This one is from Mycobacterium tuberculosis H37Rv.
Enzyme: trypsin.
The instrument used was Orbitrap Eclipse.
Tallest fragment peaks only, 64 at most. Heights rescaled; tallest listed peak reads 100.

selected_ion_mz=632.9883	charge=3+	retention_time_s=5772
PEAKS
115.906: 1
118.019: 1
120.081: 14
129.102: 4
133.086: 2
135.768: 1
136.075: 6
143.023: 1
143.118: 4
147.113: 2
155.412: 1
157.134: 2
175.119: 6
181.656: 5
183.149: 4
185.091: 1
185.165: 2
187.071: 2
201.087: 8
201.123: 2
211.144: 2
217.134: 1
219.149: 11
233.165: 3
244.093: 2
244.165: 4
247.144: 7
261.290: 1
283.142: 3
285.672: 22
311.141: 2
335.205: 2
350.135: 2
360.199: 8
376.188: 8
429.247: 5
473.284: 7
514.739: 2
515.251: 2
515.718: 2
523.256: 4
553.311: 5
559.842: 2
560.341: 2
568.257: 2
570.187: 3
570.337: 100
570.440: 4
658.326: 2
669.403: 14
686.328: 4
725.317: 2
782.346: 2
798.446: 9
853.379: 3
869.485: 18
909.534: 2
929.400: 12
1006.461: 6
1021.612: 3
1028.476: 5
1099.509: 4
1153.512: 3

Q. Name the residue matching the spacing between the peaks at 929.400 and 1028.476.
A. Observed 99.076, residue mass 99.068, matched to valine (V).

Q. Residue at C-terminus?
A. R = arginine.

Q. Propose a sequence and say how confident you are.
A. FVEFYGEGVAEVPLANR [very high]

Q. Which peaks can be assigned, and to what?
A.
- y(1), 175.119
- y(3), 360.199
- y(4), 473.284
- y(5), 570.337
- y(5)²⁺, 285.672
- y(6), 669.403
- y(6)²⁺, 335.205
- y(7), 798.446
- y(8), 869.485
- b(2), 247.144
- b(3), 376.188
- b(4), 523.256
- b(5), 686.328
- b(8), 929.400
- b(9), 1028.476
- b(10), 1099.509
- y(5)-NH3, 553.311
- a(2), 219.149
- a(5), 658.326
- int. PL-CO, 183.149
- int. GE, 187.071
- int. AE, 201.087
- int. PL, 211.144
- int. GEG, 244.093
- int. FY, 311.141
- int. YGE, 350.135
- immonium F, 120.081
- immonium Y, 136.075

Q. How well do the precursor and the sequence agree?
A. Calculation gives m/z 632.9879, hence an error of +0.7 ppm.

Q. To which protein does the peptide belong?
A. Aconitate hydratase A (acn, O53166), residues 278 to 294.